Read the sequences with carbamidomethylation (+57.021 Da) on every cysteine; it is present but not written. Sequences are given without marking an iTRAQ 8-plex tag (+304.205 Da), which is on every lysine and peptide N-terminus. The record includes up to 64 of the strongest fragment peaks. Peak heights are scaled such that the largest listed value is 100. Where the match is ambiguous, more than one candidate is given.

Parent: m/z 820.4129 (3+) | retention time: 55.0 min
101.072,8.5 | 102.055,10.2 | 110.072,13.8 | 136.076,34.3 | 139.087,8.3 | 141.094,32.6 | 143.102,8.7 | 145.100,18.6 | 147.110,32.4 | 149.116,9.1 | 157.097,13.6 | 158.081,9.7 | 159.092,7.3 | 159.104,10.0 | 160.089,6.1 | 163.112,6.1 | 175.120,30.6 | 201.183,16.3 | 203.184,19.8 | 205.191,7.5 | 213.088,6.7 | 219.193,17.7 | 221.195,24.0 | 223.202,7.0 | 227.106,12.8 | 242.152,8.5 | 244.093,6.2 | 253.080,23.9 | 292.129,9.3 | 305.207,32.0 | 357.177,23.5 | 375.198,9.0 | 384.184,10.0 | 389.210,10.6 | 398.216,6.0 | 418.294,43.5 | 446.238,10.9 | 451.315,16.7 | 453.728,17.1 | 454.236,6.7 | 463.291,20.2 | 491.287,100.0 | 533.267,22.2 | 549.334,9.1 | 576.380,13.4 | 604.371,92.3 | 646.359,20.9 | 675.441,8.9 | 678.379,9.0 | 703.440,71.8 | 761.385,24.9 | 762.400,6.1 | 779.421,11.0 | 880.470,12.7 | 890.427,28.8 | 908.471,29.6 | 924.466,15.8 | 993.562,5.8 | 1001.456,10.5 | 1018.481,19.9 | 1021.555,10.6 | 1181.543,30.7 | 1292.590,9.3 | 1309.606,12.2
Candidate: IM(ox)ETELLQYQEDLSAAER (0.99)
PTMs: oxidation on M2
Calculated monoisotopic mass: 2458.2204 Da
Precursor mass error: -1.4 ppm
Explained intensity: 28%
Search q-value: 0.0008
Protein: Putative myosin heavy chain, non-muscle-like (C7M84_023302, A0A3R7MQU7)
Species: Penaeus vannamei
Precursor neutral mass: 2458.217 Da
Peak labels: {"immonium Q": 101.072, "immonium E": 102.055, "immonium Y": 136.076, "y1": 175.120, "y3": 375.198, "b1": 418.294, "y4": 446.238, "y5": 533.267, "y6": 646.359, "y7": 761.385, "y8": 890.427, "b5": 924.466, "y9-17": 1001.456, "y9": 1018.481, "y10": 1181.543, "y11-17": 1292.590, "y11": 1309.606}

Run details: Taxonomy: Penaeus vannamei. Peptides were produced with trypsin as the protease. The instrument in this experiment was Q Exactive HF.